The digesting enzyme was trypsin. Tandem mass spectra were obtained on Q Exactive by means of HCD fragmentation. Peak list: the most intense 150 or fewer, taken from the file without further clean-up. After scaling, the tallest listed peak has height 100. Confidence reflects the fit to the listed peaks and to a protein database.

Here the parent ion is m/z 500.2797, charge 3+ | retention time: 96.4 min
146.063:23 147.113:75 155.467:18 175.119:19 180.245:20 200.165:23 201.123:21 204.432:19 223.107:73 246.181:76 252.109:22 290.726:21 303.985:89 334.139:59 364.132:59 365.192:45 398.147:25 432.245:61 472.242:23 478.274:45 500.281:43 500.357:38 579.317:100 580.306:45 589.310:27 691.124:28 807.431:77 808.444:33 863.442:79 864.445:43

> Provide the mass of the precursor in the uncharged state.
1497.817 Da, i.e. (m/z − 1.00728) × 3.

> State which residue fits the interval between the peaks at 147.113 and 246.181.
Subtraction gives 99.068, which matches the residue mass of valine (V) (99.068).

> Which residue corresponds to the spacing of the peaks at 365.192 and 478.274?
The separation is 113.082, consistent with leucine or isoleucine (L/I) at residue mass 113.084.

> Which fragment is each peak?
[(147.11, "y1"), (246.18, "y2"), (252.11, "internal NH"), (334.14, "internal FAD"), (365.19, "b3"), (432.25, "y4"), (478.27, "b4"), (500.28, "precursor+++"), (579.32, "y5"), (807.43, "b7")]

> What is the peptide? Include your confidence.
LNHLLTDIFADVK - confident

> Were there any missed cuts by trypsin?
Zero.

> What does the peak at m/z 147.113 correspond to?
m/z 147.113 represents y1, namely the last residue (K), charge 1+.

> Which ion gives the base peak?
The ion at m/z 579.317 is y5, corresponding to the last 5 residues (FADVK), charge 1+.